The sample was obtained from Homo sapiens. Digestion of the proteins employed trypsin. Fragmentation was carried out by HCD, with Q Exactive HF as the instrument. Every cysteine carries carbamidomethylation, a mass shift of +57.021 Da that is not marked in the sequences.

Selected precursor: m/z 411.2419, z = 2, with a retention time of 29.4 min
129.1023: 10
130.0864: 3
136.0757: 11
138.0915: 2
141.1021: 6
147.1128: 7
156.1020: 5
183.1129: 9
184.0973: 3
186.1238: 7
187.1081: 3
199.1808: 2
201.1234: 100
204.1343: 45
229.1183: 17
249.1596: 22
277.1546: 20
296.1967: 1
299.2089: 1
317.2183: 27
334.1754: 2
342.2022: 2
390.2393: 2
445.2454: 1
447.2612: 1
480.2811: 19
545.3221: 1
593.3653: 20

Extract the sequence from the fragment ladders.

In neutral form, the 2+ precursor at m/z 411.2419 has a mass of 820.469 Da.

y ladder (C-terminus first), start = water + proton (19.018):
y1 147.1128: +128.0950 = K
y2 204.1343: +57.0215 = G
y3 317.2183: +113.0840 = L/I
y4 480.2811: +163.0628 = Y
y5 593.3653: +113.0842 = L/I
Last y ion to MH+: 228.11 = maybe D + L/I, or E + V, or M + P; order not shown

b series | from N-terminus | start H+ (1.007):
b2 229.1183: +228.1110 = maybe D + L/I, or E + V, or M + P; order not shown
b3 342.2022: +113.0839 = L/I

Reading, N- to C-terminus: (228.1110 Da)LYLGK (unresolved stretches are given as masses). Mass does not tell L from I, so L stands for either.

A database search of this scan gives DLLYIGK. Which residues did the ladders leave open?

The gap of 228.1110 is DL, calculated 228.111.
Calculated mass 820.469 Da; observed 820.469 Da.

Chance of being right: 0.99
Fragment assignments:
129.1023 y1-18
130.0864 y1-17
136.0757 imm(Y)
147.1128 y1
186.1238 y2-18
187.1081 y2-17
201.1234 a2
204.1343 y2
229.1183 b2
249.1596 int. LY-28
277.1546 int. LY
299.2089 y3-18
317.2183 y3
334.1754 int. YIG
342.2022 b3
390.2393 int. LLY
447.2612 int. LYIG
480.2811 y4
593.3653 y5